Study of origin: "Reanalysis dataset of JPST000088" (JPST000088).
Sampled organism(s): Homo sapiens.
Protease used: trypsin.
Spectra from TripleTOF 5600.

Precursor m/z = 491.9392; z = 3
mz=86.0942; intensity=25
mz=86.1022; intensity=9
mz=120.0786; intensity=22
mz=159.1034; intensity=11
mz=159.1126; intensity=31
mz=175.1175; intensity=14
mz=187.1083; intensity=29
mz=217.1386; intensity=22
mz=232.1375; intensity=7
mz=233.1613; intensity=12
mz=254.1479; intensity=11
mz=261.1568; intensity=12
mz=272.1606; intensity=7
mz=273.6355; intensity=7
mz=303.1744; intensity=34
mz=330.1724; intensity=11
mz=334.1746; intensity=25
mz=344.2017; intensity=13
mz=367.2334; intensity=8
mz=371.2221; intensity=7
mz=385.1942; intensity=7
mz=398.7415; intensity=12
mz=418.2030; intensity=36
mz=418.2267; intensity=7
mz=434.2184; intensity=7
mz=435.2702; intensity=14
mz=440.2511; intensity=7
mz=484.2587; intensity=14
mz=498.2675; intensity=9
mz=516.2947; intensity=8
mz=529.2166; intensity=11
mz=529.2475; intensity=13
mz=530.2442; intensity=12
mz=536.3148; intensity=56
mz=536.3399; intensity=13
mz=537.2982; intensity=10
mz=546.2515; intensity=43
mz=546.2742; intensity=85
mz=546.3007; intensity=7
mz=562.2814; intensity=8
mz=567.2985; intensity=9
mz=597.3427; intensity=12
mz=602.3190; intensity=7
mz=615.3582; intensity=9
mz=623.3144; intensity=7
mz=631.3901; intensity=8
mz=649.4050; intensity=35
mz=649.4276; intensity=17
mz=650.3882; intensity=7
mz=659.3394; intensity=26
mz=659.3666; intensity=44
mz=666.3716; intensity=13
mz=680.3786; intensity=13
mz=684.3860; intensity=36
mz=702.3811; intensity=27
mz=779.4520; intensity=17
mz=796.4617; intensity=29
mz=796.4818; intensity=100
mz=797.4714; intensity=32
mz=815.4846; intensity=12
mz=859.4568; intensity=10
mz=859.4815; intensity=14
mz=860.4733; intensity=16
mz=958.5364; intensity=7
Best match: MLGLTVSLIQDAGR
Probability: 99%
Mods: none
Elemental formula: C63H112N18O20S
Calculated mass: 1472.8021 Da
Error: -4.3 ppm
Share of listed intensity explained: 34%
Cleavages seen: 9 of 13
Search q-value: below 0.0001
Source protein: Peptidyl-tRNA hydrolase 2, mitochondrial (PTRH2, Q9Y3E5)
Observed mass: 1472.796 Da
Peak annotations:
- 86.0942: immonium L/I
- 175.1175: y1
- 217.1386: a2
- 232.1375: y2
- 254.1479: internal GLT-H2O
- 272.1606: internal GLT
- 273.6355: y5++
- 303.1744: y3
- 330.1724: y6++
- 418.2030: y4
- 498.2675: b5-H2O
- 516.2947: b5
- 546.2515: y5
- 597.3427: b6-H2O
- 615.3582: b6
- 659.3394: y6
- 684.3860: b7-H2O
- 702.3811: b7
- 797.4714: b8-H2O
- 815.4846: b8
- 859.4568: y8
- 958.5364: y9